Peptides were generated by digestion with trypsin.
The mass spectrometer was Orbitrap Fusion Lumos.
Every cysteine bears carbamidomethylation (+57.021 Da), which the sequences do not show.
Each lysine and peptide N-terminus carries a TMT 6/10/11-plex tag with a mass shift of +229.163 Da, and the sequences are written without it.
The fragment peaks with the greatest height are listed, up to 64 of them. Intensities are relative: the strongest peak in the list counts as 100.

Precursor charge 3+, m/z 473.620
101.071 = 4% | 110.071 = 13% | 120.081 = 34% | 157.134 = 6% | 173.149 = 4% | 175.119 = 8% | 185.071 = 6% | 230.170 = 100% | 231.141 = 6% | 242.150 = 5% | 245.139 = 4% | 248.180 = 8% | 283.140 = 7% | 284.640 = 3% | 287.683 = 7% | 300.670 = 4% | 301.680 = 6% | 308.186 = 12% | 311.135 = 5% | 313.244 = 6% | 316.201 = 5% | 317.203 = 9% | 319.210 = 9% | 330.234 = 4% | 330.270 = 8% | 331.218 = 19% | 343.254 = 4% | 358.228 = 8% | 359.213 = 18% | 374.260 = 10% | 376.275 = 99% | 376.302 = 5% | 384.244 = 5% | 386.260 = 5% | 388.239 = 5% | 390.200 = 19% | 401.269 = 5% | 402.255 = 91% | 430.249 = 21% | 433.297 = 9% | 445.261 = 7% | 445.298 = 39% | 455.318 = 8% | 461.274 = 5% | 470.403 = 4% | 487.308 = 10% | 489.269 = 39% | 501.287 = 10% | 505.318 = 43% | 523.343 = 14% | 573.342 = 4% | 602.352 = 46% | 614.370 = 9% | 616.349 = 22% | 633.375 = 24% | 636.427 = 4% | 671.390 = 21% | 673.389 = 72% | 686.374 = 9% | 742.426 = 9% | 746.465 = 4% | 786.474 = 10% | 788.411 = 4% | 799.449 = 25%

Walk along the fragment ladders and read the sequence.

At charge 3+, a precursor m/z of 473.620 gives a neutral mass of 1417.838 Da.

y ladder (C-terminus first), start = water + proton (19.018):
y1 376.275: +357.257 = K(+229.16)
y2 505.318: +129.043 = E
y3 633.375: +128.057 = Q
y4 746.465: +113.090 = L/I
MH+ minus the last y ion: 672.38 = a gap of unknown composition

b ladder (N-terminus first), start = proton (1.007):
b1 390.200: +389.193 = C(+57.02) with the terminal +229.16
b2 489.269: +99.069 = V
b3 602.352: +113.083 = L/I
b4 673.389: +71.037 = A
b5 786.474: +113.085 = L/I
The gap from the last b ion to the whole peptide (MH+, less water) is 614.36, which corresponds to a gap of unknown composition

Peptide: CVIALQEK | calculated mass: 1417.837 Da. Telling L from I takes more than these masses.

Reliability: secure
Peak identities: 230.170 [cleaved tag] | 376.275 [y1] | 673.389 [b4] | 602.352 [b3] | 505.318 [y2] | 489.269 [b2] | 633.375 [y3] | 616.349 [y3-NH3] | 390.200 [b1] | 308.186 [y3-H2O^2] | 487.308 [y2-H2O] | 786.474 [b5] | 461.274 [a2] | 746.465 [y4] | 101.071 [Q immonium]